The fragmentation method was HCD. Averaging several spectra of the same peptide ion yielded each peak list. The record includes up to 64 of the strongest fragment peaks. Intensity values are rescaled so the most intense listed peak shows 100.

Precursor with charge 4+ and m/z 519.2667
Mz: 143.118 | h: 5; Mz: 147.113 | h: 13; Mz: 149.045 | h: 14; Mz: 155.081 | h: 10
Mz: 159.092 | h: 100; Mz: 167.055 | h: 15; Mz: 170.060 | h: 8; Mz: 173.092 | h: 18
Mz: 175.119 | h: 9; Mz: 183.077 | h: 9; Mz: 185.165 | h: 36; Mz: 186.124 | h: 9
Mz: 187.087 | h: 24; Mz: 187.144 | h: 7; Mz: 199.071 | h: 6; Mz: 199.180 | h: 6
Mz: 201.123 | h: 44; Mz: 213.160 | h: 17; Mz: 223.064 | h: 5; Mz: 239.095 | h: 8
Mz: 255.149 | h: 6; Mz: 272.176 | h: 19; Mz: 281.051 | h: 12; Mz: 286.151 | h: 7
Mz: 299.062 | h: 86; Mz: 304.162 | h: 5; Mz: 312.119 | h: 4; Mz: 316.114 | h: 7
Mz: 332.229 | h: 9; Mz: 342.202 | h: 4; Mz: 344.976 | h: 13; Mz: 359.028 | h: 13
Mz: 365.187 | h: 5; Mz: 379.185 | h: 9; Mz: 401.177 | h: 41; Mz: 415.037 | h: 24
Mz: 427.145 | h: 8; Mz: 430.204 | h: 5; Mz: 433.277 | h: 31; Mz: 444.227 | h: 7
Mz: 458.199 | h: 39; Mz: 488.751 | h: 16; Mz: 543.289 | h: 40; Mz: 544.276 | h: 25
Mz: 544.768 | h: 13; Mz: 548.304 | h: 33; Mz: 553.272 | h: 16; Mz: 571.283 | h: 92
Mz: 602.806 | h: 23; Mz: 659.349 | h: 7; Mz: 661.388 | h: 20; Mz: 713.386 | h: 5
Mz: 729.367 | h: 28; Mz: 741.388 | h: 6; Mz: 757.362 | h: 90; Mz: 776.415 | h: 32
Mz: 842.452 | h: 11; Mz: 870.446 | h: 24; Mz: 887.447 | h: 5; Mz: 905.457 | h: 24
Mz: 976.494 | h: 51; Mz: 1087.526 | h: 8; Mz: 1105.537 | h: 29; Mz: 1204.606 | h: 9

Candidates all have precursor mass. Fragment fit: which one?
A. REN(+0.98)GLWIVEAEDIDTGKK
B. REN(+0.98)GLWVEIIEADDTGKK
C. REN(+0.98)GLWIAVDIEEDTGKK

A
Ion matches (b and y): 21 for A, 13 for B and 14 for C.

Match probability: 99%
Ion assignments: W immonium (159.09); b5 (571.28); b6 (757.36); y9 (976.49); b3 (401.18); a5 (543.29); b4 (458.20); internal IV-CO (185.17); y5 (548.30); y7 (776.42); y4 (433.28); y10 (1105.54); a6 (729.37); b7 (870.45); y8 (905.46); y11^2 (602.81); y6 (661.39); internal IV (213.16); y10^2 (553.27); y9^2 (488.75); y1 (147.11); a7 (842.45); y3 (332.23); internal GK (186.12); b6^2 (379.19); y11 (1204.61); y10-H2O (1087.53); b2 (286.15); y12^2 (659.35); y8-H2O^2 (444.23); internal AED (316.11); a4 (430.20); y8-H2O (887.45); internal IVE (342.20)